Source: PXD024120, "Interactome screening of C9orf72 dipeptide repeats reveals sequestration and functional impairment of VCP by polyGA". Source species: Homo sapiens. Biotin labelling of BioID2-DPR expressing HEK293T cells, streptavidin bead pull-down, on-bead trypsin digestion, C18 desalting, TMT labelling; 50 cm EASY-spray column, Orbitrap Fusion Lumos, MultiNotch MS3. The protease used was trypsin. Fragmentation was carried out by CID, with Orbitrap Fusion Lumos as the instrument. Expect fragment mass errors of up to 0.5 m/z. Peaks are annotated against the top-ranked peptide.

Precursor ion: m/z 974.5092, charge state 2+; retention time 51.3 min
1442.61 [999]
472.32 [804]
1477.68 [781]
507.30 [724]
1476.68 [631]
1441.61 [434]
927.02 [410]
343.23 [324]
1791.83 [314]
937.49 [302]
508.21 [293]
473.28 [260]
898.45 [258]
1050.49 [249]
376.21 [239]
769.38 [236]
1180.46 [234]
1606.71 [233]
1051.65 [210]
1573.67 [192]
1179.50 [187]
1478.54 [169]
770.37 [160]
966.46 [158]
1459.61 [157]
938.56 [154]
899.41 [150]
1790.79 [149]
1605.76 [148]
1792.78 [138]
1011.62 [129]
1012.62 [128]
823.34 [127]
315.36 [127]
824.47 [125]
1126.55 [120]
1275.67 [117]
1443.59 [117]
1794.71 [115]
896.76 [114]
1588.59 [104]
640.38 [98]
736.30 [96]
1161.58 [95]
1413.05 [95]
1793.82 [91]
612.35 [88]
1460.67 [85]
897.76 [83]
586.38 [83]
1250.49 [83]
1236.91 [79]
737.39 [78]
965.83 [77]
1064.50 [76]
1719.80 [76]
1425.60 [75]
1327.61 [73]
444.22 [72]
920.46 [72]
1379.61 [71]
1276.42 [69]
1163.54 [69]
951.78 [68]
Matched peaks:
mz,ion
376.21,y_1
507.30,y_2
736.30,y_4
823.34,y_5
937.49,y_6
1050.49,y_7
1179.50,y_8
1379.61,y_10
1476.68,y_11
1605.76,y_12
343.23,b_1
472.32,b_2
640.38,b_4
769.38,b_5
898.45,b_6
1011.62,b_7
1441.61,b_11
920.46,y_6-NH3
1161.58,y_8-H2O
1459.61,y_11-NH3
315.36,a_1
444.22,a_2
612.35,a_4
966.46,parent-NH3++
473.28,b_2 isotope
508.21,y_2 isotope
899.41,b_6 isotope
938.56,y_6 isotope
1051.65,y_7 isotope
1460.67,y_11-NH3 isotope
Candidates:
- (+229.16)-IEPAEELNSNDMK(+229.16) (0.99)
Elemental formula: C77[13C]8H140N18[15N]2O29S; Theoretical neutral mass: 1947.0025 Da; Error: +0.7 ppm; Share of listed intensity explained: 54%; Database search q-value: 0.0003; Protein: Proliferation marker protein Ki-67 (MKI67, P46013); Residues: 3059-3071; Taxon: Homo sapiens; Order taken from the database: N10-D11